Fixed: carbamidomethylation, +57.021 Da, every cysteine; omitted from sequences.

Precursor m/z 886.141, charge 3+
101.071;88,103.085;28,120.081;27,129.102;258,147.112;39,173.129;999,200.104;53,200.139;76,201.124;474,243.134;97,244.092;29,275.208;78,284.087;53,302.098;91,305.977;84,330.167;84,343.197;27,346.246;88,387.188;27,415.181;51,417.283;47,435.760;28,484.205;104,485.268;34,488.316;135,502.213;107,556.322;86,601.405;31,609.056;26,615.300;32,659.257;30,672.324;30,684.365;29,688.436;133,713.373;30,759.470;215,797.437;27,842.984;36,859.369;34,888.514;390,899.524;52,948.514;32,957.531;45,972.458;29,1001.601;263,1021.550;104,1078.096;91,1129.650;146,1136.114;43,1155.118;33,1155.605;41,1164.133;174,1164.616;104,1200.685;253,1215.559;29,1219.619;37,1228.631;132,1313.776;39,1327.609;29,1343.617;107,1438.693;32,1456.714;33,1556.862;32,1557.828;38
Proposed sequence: SLEGDLEDLKDQIAQLEASLAAAKK, 99%
Chemical formula: C114H194N30O42; Monoisotopic mass: 2655.3967 Da; Matched intensity: 91%; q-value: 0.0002; Source protein: Lamin-B1 (LMNB1, P20700); Protein positions: 158-182; Precursor neutral mass: 2655.401 Da
Annotated peaks: {"147.112": "y1+ +K", "275.208": "y2+ +K", "346.246": "y3+ +A", "417.283": "y4+ +A", "488.316": "y5+ +A", "601.405": "y6+ +L", "688.436": "y7+ +S", "759.470": "y8+ +A", "888.514": "y9+ +E", "1001.601": "y10+ +L", "1129.650": "y11+ +Q", "1200.685": "y12+ +A", "1313.776": "y13+ +I", "1556.862": "y15+ +DQ", "842.984": "y16++ +K", "899.524": "y17++ +L", "1021.550": "y19++ +ED", "1078.096": "y20++ +L", "1164.133": "y22++ +GD", "1228.631": "y23++ +E", "201.124": "b2+ +SL", "330.167": "b3+ +E", "387.188": "b4+ +G", "502.213": "b5+ +D", "615.300": "b6+ +L", "859.369": "b8+ +ED", "972.458": "b9+ +L", "1215.559": "b11+ +KD", "1343.617": "b12+ +Q", "672.324": "b12++", "1456.714": "b13+ +I", "129.102": "y1-H2O+", "435.760": "y9-H2O++", "556.322": "y11-H2O++", "948.514": "y18-NH3++", "1155.118": "y22-H2O++", "1155.605": "y22-NH3++", "1219.619": "y23-H2O++", "484.205": "b5-H2O+", "1438.693": "b13-H2O+", "173.129": "a2+", "200.104": "int AQ", "200.139": "int AK", "243.134": "int LE", "244.092": "int DQ", "284.087": "int EGD-H2O", "302.098": "int EGD", "343.197": "int ASLA", "415.181": "int LEGD", "485.268": "int LKDQ", "101.071": "Imm-Q"}

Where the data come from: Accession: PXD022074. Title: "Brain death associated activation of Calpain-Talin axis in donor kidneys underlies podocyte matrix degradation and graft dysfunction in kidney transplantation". The sample was sourced from Homo sapiens. Recorded for this sample: run type: fraction series; material: kidney cortex biopsy, pooled; fraction: gel slice 11. The peptides result from digestion with trypsin. Data were collected on Q Exactive HF.